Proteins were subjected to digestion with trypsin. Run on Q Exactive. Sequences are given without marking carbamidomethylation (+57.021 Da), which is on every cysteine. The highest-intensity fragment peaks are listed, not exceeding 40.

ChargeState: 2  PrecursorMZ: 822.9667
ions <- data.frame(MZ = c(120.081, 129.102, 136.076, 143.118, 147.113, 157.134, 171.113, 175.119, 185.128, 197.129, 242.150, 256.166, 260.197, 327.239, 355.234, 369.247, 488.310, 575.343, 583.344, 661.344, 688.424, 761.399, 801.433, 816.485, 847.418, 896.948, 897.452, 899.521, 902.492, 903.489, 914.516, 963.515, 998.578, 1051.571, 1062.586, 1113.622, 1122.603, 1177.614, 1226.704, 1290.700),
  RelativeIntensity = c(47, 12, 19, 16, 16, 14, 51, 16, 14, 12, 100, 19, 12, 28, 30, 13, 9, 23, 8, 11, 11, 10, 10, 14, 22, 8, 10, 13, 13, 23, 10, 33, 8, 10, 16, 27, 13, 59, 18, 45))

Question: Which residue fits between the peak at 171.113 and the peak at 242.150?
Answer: The distance between the peaks is 71.037, which fits the residue mass of alanine (A), 71.037.

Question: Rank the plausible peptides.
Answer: VAALLDVM(+15.99)QISDIIK [99%]

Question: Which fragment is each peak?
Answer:
y1-H2O: 129.102
a2: 143.118
y1: 147.113
int(AL-CO): 157.134
b2: 171.113
int(AL): 185.128
b3: 242.150
int(AAL): 256.166
y2: 260.197
a4: 327.239
b4: 355.234
int(AALL): 369.247
y4: 488.310
y5: 575.343
b6: 583.344
y6: 688.424
y7: 816.485
y8-CH4SO: 899.521
y8: 963.515
y9: 1062.586
y10-CH4SO: 1113.622
y10: 1177.614
y11-CH4SO: 1226.704
y11: 1290.700

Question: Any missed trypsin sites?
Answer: Zero.